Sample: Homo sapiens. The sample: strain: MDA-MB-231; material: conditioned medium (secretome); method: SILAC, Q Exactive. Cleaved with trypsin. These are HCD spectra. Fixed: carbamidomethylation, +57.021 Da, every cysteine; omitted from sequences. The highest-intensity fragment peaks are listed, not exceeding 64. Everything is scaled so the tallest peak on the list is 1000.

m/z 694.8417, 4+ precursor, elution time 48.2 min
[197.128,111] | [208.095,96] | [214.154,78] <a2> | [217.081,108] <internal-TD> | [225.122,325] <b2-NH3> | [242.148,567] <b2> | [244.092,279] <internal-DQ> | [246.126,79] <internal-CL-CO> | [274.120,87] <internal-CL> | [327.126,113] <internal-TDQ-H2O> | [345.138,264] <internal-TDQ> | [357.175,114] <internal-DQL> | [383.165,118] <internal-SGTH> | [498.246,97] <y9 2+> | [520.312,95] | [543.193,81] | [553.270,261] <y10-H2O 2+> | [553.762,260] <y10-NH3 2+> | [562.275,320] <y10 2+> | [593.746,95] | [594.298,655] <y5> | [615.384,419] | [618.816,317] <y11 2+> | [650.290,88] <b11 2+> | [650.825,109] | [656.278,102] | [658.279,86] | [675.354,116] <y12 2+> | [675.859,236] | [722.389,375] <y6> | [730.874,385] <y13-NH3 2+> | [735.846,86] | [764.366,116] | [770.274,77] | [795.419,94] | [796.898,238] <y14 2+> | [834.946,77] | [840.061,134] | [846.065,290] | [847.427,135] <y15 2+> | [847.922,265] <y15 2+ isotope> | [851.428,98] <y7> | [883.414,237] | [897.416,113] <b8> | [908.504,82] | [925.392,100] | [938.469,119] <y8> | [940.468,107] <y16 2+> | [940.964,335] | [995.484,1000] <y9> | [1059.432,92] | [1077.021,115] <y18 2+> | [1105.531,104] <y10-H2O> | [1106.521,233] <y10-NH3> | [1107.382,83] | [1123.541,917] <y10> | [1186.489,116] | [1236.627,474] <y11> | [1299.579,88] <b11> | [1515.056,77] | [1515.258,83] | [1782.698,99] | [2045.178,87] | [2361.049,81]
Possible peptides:
1) LQSGTHCLWTDQLLQGSEKGFQSR (high, 99%)
Chemical formula: C119H186N36O39S
Calculated monoisotopic mass: 2775.3399 Da
Mass error: -0.8 ppm
Explained intensity: 70%
Cleavages seen: 14 of 23
Protein: Metalloproteinase inhibitor 1 (TIMP1, P01033)
Species: Homo sapiens
Neutral mass: 2775.338 Da